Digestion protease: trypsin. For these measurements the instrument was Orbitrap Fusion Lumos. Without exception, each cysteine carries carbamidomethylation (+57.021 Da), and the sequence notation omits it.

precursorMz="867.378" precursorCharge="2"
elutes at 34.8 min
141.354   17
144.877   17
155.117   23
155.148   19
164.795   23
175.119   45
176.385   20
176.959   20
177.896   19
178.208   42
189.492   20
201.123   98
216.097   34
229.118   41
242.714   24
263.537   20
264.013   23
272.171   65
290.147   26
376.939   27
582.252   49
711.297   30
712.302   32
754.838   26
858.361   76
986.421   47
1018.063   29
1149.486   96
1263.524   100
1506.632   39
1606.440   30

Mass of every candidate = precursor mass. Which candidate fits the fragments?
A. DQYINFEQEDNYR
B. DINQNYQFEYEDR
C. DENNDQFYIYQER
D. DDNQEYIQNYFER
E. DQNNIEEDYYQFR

(B)

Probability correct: 0.99
Fragment matches:
  175.119 y1
  290.147 y2
  582.252 y4
  711.297 y5
  858.361 y6
  986.421 y7
  1149.486 y8
  1263.524 y9
  229.118 b2
  201.123 a2